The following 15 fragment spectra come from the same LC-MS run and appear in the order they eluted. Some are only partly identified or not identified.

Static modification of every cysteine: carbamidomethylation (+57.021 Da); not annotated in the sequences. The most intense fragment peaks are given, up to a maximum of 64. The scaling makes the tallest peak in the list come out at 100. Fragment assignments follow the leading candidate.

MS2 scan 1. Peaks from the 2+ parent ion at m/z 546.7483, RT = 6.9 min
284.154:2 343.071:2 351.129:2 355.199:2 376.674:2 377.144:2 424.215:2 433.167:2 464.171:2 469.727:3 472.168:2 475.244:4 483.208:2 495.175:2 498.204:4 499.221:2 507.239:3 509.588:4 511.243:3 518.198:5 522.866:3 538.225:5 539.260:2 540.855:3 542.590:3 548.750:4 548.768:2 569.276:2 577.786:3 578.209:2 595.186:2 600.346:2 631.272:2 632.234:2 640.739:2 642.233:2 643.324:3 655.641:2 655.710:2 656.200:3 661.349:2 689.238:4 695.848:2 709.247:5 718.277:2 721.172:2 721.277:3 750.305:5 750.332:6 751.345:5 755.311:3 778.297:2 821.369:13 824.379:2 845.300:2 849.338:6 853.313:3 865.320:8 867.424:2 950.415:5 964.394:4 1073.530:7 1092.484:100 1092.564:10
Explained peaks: 750.332 = y7, 821.369 = y8, 950.415 = y9, 511.243 = b6, 721.277 = b8, 849.338 = b9, 355.199 = y3-17, 538.225 = precursor-17^2+, 1092.484 = precursor
Call: AAEAPAADQPK with an aluminium ion in place of three protons (+23.958 Da) (unlocalised)
Estimated probability: 40%
Also possible: other (60%)

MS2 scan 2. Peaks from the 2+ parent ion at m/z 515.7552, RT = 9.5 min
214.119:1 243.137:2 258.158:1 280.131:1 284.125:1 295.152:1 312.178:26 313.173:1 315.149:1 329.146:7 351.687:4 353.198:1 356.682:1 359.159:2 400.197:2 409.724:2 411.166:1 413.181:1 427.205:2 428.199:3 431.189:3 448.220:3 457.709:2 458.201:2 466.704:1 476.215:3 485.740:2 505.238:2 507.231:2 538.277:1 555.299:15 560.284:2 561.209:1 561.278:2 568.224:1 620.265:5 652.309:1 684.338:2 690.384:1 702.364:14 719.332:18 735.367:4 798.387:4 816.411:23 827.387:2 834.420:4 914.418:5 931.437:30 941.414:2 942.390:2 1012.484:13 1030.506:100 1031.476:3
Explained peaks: 312.178 = y2, 427.205 = y3, 555.299 = y4, 702.364 = y5, 351.687 = y5^2+, 816.411 = y6, 931.437 = y7, 329.146 = b3, 476.215 = b4, 719.332 = b6, 295.152 = y2-17, 538.277 = y4-17, 400.197 = y6-17^2+, 914.418 = y7-17, 457.709 = y7-17^2+, 458.201 = b4-18, 448.220 = a4, 1030.506 = precursor, 505.238 = int DNFK
Call: VDNFKDHR
Estimated probability: 99%
PTMs: none
Mass error: -3.2 ppm

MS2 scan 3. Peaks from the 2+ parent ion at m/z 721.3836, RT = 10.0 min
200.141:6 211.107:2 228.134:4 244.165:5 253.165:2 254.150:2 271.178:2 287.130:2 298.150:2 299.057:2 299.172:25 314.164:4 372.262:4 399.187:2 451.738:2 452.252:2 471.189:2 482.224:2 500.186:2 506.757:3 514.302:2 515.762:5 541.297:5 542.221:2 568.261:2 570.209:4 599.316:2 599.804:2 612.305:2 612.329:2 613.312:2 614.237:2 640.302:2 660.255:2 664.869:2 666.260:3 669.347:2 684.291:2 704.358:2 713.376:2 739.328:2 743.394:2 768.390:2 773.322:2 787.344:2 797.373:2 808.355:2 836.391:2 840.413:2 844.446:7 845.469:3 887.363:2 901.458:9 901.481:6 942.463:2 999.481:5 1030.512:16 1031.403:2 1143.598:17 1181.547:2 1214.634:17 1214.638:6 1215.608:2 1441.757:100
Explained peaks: 244.165 = y2, 372.262 = y3, 743.394 = y7, 844.446 = y8, 901.481 = y9, 1030.512 = y10, 515.762 = y10^2+, 1143.598 = y11, 1214.638 = y12, 228.134 = b2, 299.172 = b3, 541.297 = b5, 999.481 = b10, 599.804 = b12^2+, 612.329 = y6-17, 506.757 = y10-18^2+, 599.316 = y12-17^2+, 211.107 = b2-17, 200.141 = a2, 271.178 = a3, 1441.757 = precursor
Call: NIAIEGTNDAAKPK
Estimated probability: 75%
Also possible: other (25%)

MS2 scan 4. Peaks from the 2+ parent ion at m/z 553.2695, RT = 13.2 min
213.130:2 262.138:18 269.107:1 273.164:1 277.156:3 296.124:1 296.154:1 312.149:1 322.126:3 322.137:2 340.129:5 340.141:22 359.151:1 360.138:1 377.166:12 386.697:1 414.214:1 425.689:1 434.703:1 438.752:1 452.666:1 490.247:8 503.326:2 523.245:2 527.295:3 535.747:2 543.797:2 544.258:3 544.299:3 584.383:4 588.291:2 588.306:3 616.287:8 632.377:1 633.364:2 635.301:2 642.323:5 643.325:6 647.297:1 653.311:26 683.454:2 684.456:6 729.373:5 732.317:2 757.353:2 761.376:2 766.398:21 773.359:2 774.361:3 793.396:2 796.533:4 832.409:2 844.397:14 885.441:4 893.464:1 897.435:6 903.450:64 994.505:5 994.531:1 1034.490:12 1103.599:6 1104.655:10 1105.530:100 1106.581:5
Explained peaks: 262.138 = y2, 377.166 = y3, 490.247 = y4, 653.311 = y5, 766.398 = y6, 903.450 = y7, 1034.490 = y8, 340.141 = b3, 616.287 = b5, 729.373 = b6, 844.397 = b7, 359.151 = y3-18, 360.138 = y3-17, 635.301 = y5-18, 885.441 = y7-18, 312.149 = a3, 588.291 = a5, 544.258 = precursor-18^2+, 1105.530 = precursor, 269.107 = int MH, 414.214 = int HIY, 527.295 = int HIYL
Call: AMHIYLDDK
Estimated probability: 99%
PTMs: none
Mass error: -2.7 ppm

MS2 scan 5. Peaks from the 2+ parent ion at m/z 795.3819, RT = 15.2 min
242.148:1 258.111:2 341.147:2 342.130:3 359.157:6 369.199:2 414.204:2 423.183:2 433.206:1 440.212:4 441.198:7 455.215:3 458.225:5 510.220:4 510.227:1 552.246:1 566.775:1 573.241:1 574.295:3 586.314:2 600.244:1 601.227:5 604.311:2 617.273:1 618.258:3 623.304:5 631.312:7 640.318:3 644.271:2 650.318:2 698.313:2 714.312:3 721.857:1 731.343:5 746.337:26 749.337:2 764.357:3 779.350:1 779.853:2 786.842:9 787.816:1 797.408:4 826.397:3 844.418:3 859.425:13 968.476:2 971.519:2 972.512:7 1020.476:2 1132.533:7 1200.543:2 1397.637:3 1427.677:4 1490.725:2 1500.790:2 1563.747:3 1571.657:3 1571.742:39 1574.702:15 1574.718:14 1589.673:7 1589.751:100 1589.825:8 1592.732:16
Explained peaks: 574.295 = y6, 631.312 = y7, 746.337 = y8, 859.425 = y9, 972.512 = y10, 1132.533 = y11, 566.775 = y11^2+, 258.111 = b2, 359.157 = b3, 458.225 = b4, 618.258 = b5, 731.343 = b6, 844.418 = b7, 341.147 = b3-18, 342.130 = b3-17, 440.212 = b4-18, 441.198 = b4-17, 600.244 = b5-18, 601.227 = b5-17, 714.312 = b6-17, 826.397 = b7-18, 1397.637 = b14-18, 1589.751 = precursor
Call: QETVCILN[Deamidated]GDGAGVR
Estimated probability: 99%
PTMs: deamidation on N8
Mass error: -1.4 ppm

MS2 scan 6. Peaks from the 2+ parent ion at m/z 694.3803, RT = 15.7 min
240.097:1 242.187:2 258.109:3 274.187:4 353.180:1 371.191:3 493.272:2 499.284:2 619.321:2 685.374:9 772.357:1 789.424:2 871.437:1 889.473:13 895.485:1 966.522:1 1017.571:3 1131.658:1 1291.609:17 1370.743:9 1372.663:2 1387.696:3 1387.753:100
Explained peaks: 493.272 = y4, 889.473 = y8, 1017.571 = y9, 258.109 = b2, 371.191 = b3, 499.284 = b4, 895.485 = b8, 966.522 = b9, 240.097 = b2-18, 353.180 = b3-18, 685.374 = precursor-18^2+, 1387.753 = precursor
Call: EQLKPALDAFQK
Estimated probability: 90%
PTMs: none
Mass error: -3.4 ppm

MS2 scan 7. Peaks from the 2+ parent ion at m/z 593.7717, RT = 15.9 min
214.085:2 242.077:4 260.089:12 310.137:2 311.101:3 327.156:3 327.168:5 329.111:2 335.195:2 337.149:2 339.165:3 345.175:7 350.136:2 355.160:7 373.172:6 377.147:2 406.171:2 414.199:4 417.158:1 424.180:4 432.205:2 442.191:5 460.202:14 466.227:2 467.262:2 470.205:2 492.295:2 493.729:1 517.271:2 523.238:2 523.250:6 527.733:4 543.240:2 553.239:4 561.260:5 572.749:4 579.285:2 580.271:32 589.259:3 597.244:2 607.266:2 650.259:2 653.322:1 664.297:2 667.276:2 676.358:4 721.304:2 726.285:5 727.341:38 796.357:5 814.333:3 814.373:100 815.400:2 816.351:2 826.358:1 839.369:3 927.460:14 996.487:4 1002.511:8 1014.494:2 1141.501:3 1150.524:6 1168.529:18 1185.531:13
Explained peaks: 335.195 = y3, 466.227 = y4, 523.250 = y5, 580.271 = y6, 727.341 = y7, 814.373 = y8, 927.460 = y9, 1014.494 = y10, 260.089 = b3, 373.172 = b4, 460.202 = b5, 607.266 = b6, 664.297 = b7, 721.304 = b8, 796.357 = y8-18, 996.487 = y10-18, 242.077 = b3-18, 355.160 = b4-18, 442.191 = b5-18, 589.259 = b6-18, 345.175 = a4, 432.205 = a5, 377.147 = int GMTS
Call: N[Deamidated]GSLSFGGMTSK
Estimated probability: 99%
PTMs: deamidation on N1
Mass error: -4.0 ppm

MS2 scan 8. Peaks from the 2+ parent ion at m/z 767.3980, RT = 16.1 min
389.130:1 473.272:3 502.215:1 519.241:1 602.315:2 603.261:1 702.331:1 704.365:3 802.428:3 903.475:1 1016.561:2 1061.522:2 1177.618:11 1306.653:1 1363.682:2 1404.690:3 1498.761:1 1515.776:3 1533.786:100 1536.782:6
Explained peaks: 473.272 = y4, 1177.618 = y10, 1306.653 = y11, 1363.682 = y12, 704.365 = b7, 1061.522 = b10, 1533.786 = precursor
Call: GLGEPHIEEVPTQK
Estimated probability: 90%
PTMs: none
Mass error: -1.3 ppm

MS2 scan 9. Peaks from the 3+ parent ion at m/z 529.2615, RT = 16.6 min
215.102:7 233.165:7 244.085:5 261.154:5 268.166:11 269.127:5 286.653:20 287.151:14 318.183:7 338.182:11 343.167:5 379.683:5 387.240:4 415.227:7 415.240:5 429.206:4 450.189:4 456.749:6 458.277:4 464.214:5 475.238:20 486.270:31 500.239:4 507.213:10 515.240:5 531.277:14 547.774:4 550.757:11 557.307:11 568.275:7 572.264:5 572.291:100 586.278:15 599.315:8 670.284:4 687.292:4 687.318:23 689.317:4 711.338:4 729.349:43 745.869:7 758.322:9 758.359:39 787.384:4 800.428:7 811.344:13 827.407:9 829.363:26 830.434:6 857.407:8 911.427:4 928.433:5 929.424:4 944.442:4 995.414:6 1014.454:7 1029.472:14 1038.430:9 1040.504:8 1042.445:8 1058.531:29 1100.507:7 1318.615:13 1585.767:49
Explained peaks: 338.182 = y2, 475.238 = y3, 572.291 = y4, 286.653 = y4^2+, 687.318 = y5, 758.359 = y6, 379.683 = y6^2+, 1029.472 = y9, 515.240 = y9^2+, 1100.507 = y10, 550.757 = y10^2+, 586.278 = y11^2+, 1318.615 = y12, 268.166 = b3, 415.240 = b4, 486.270 = b5, 557.307 = b6, 729.349 = b8, 670.284 = y5-17, 711.338 = b8-18, 387.240 = a4, 458.277 = a5, 1585.767 = precursor, 215.102 = int DV
Call: PGLFAAGDVADPHYR
Estimated probability: 99%
PTMs: none
Mass error: -3.7 ppm

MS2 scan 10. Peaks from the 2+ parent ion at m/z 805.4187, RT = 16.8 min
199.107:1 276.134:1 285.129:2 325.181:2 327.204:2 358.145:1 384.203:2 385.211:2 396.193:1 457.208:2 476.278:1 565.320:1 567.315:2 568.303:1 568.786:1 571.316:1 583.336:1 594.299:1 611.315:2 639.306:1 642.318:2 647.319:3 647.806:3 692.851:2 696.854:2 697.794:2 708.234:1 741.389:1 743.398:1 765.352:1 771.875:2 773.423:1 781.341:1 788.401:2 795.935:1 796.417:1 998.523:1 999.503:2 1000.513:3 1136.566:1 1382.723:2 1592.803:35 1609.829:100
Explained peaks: 773.423 = y7, 999.503 = y9, 1136.566 = y10, 568.786 = y10^2+, 642.318 = y11^2+, 1382.723 = y12, 741.389 = y13^2+, 327.204 = b3, 647.319 = b11^2+, 696.854 = b12^2+, 594.299 = b5-17, 796.417 = precursor-18^2+, 1609.829 = precursor
Call: QVVFHPEVNQDVAK
Estimated probability: 90%
PTMs: none
Mass error: -2.0 ppm

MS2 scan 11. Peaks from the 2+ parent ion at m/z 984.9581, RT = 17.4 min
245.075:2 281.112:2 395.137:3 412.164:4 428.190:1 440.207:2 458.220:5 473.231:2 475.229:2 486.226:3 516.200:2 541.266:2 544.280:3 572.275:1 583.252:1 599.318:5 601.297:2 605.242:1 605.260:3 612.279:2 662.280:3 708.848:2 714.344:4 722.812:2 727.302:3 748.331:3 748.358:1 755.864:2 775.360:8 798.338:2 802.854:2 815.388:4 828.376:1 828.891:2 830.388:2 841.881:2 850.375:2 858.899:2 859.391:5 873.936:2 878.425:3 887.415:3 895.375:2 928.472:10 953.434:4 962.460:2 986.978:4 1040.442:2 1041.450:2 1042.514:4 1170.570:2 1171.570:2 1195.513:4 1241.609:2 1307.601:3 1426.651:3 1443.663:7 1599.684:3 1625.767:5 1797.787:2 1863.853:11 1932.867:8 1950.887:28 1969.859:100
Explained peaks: 1041.450 = y9, 486.226 = b4, 599.318 = b5, 714.344 = b6, 815.388 = b7, 928.472 = b8, 1042.514 = b9, 1170.570 = b10, 1241.609 = b11, 1443.663 = b13, 858.899 = b15^2+, 1863.853 = b16, 395.137 = y3-18, 1426.651 = b13-17, 850.375 = b15-17^2+, 1171.570 = b10 isotope
Call: RAEEIDTINQADSLCFS
Estimated probability: 90%
PTMs: only the fixed ones
Mass error: +6.2 ppm

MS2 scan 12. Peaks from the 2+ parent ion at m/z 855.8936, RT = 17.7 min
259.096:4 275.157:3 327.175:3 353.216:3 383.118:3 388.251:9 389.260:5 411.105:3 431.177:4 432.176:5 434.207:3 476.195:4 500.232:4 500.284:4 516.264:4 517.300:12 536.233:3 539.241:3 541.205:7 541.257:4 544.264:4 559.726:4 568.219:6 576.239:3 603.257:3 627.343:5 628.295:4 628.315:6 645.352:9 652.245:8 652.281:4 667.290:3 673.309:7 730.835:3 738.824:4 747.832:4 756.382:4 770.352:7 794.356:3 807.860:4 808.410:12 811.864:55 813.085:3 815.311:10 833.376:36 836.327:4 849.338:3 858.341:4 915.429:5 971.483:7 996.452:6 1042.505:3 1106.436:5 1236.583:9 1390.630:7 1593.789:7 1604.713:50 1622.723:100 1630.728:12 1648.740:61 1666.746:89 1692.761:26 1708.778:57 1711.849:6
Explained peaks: 388.251 = y3, 517.300 = y4, 645.352 = y5, 808.410 = y6, 971.483 = y7, 1042.505 = y8, 568.219 = b5, 627.343 = y5-18, 628.315 = y5-17
Call: TAEELTAYYQELQK plus an aluminium ion in place of three protons (+23.958 Da), site not determined
Estimated probability: 40%
Also possible: other (60%)

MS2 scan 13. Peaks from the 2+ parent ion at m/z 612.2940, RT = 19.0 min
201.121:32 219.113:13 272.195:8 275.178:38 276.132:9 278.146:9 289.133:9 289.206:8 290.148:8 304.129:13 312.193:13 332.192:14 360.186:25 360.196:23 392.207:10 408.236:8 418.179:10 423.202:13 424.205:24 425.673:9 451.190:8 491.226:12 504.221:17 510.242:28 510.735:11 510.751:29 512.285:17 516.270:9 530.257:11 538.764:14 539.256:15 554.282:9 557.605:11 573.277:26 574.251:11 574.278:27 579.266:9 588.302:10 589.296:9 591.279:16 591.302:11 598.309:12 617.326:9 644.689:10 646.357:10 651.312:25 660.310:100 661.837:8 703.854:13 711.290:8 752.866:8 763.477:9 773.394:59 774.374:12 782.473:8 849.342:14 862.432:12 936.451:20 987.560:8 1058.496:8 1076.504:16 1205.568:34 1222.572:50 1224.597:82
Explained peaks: 290.148 = y2, 573.277 = y4, 660.310 = y5, 773.394 = y6, 936.451 = y7, 510.242 = y8^2+, 1076.504 = y9, 538.764 = y9^2+, 451.190 = b4, 651.312 = b6, 1058.496 = y9-18, 530.257 = y9-17^2+, 423.202 = a4, 304.129 = int GT[Dehydrated]Y
Call: FGT[Dehydrated]YLSPWDR
Estimated probability: 90%
PTMs: dehydration on T3
Mass error: -3.0 ppm

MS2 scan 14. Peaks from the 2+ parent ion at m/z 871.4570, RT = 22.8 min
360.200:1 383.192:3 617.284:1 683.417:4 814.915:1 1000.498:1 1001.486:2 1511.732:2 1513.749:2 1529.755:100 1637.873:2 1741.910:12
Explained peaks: 360.200 = y3, 683.417 = y6, 1000.498 = y9, 1529.755 = y14, 814.915 = y15^2+, 1511.732 = y14-18, 1741.910 = precursor, 383.192 = int PGID
Call: IVPGIDFSDDPLLQGR
Estimated probability: 90%
PTMs: none
Mass error: -3.0 ppm

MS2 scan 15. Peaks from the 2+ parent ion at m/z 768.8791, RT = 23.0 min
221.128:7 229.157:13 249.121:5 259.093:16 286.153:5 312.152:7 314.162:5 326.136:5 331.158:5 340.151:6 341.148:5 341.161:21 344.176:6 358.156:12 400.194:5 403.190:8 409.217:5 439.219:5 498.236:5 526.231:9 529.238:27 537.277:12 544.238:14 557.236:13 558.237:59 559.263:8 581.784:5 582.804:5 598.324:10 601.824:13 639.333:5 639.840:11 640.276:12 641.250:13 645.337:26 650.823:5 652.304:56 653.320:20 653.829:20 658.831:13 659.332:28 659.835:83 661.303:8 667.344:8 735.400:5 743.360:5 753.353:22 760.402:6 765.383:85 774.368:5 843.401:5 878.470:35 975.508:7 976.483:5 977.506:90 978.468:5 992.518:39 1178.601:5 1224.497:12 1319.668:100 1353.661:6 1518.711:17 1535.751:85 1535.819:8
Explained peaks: 409.217 = y3, 537.277 = y4, 652.304 = y5, 765.383 = y6, 878.470 = y7, 992.518 = y8, 1178.601 = y9, 639.333 = y10^2+, 259.093 = b2, 358.156 = b3, 544.238 = b4, 340.151 = b3-18, 526.231 = b4-18, 640.276 = b5-18, 641.250 = b5-17, 753.353 = b6-18, 1535.751 = precursor, 400.194 = int VWN, 529.238 = int EVWN, 639.840 = y10^2+ isotope
Call: EEVWNILDQYAR via the M+1 peak
Estimated probability: 99%
PTMs: none

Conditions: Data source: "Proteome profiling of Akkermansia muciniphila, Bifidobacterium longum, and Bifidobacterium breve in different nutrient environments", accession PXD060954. Sample source (organism): Akkermansia muciniphila ATCC BAA-835. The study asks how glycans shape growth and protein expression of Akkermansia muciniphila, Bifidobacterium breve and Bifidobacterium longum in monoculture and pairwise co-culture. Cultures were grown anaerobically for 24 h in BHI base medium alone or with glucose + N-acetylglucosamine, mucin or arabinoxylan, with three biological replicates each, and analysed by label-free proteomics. Experimental condition: strain: ATCC BAA-835; treatment: monoculture; medium: BHI base medium; material: cell pellet; time: 24 h. The enzyme used for digestion was trypsin. The peptides were measured on timsTOF Pro.